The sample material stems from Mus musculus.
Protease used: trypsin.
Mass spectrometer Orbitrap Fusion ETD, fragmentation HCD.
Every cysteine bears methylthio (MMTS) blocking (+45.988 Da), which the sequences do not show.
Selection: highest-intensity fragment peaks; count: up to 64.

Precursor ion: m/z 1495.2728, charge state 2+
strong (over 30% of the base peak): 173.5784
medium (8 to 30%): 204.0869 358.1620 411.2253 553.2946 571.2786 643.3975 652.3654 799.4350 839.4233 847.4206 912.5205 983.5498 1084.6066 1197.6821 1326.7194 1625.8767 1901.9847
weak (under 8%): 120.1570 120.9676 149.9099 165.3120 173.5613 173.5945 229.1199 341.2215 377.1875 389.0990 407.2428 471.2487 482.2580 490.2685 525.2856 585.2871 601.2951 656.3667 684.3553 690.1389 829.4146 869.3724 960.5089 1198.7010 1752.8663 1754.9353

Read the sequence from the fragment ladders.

With m/z 1495.2728 and charge 2+, the precursor has a neutral mass of 2988.531 Da.

Starting from water plus a proton (19.018), the y series reads from the C-terminus:
y? 411.2253: +392.2075 = residues not identified by this step
y? 482.2580: +71.0327 = A
y? 553.2946: +71.0366 = A
y? 652.3654: +99.0708 = V
y? 799.4350: +147.0696 = F
y? 912.5205: +113.0855 = L/I
y? 983.5498: +71.0293 = A
y? 1084.6066: +101.0568 = T
y? 1197.6821: +113.0755 = L/I
y? 1326.7194: +129.0373 = E
y? 1625.8767: +299.1573 = a gap that may be L/I + W (this step gives no order)
y? 1754.9353: +129.0586 = E
y? 1901.9847: +147.0494 = F
From the final y ion to the whole peptide (MH+): 1087.55 = residues not identified by this step

b series, read from the N-terminus, starting from a proton (1.007):
b2 229.1199: +228.1126 = a gap that may be D + L/I, or E + V, or M + P (this step gives no order)
b3 358.1620: +129.0421 = E
b4 471.2487: +113.0867 = L/I
b? 585.2871: +114.0384 = possibly N, or G + G
b? 684.3553: +99.0682 = V
b? 847.4206: +163.0653 = Y
b? 960.5089: +113.0883 = L/I

Between the cleavages of b 960.5089 and y 1901.9847, by the precursor mass: 128.05 = Q

Partial sequence: <gap 228.1126>EL<gap 114.0384>VYLQFE<gap 299.1573>ELTALFVAA<gap 392.2075>. L is written for L/I.

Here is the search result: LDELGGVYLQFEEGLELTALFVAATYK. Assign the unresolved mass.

LD weighs 228.111, for the gap of 228.1126.
GG weighs 114.043, for the gap of 114.0384.
EGL weighs 299.148, for the gap of 299.1573.
TYK weighs 392.206, for the gap of 392.2075.
Whole peptide: calculated 2988.537 Da, measured 2988.531.

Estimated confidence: 0.99
Fragment ions:
y(7)	799.4350
y(10)	1084.6066
y(5)	553.2946
y(12)	1326.7194
y(6)	652.3654
y(15)	1625.8767
y(17)	1901.9847
b(8)	847.4206
y(3)	411.2253
y(9)	983.5498
b(3)	358.1620
y(11)	1197.6821
y(8)	912.5205
b(7)	684.3553
b(9)	960.5089
y(16)	1754.9353
b(6)	585.2871
b(4)	471.2487
b(2)	229.1199
y(4)	482.2580
b(8)-H2O	829.4146